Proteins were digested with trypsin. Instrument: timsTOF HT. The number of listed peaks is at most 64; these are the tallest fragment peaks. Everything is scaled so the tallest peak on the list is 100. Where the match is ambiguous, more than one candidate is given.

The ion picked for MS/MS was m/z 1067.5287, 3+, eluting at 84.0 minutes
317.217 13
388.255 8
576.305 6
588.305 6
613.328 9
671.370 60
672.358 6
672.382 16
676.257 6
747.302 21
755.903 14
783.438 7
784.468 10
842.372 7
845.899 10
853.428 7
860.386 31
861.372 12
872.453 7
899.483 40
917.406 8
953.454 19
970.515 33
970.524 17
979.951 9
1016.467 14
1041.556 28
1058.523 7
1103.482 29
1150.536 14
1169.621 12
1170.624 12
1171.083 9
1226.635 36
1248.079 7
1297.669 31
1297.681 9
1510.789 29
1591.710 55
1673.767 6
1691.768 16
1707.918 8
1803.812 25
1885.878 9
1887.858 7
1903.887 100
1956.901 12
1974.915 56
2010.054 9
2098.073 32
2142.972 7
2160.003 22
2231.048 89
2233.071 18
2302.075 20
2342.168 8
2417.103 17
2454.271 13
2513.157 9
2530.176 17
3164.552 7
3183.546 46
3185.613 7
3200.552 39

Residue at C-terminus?
Lysine, symbol K.

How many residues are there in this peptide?
Its length is 32 residues.

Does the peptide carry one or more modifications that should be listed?
Yes, modified as follows: oxidation on M4.

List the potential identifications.
PQDM(ox)STALGWSTSNVVNVAGQAADLPDAAVAK - 95%

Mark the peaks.
317.217: y3
388.255: y4
671.370: y7
784.468: y8
899.483: y9
970.524: y10
1041.556: y11
1169.621: y12
1226.635: y13
1297.669: y14
1510.789: y16
755.903: y16²⁺
2098.073: y22
1171.083: y24²⁺
2454.271: y25
676.257: b6
747.302: b7
860.386: b8
917.406: b9
1103.482: b10
1591.710: b15
1903.887: b18
1974.915: b19
2160.003: b21
2231.048: b22
2302.075: b23
2417.103: b24
2530.176: b25
576.305: y12-H2O²⁺
842.372: b8-H2O
1673.767: b16-NH3
1885.878: b18-H2O
1956.901: b19-H2O
2142.972: b21-NH3
2513.157: b25-NH3
3200.552: p
1170.624: y12 iso1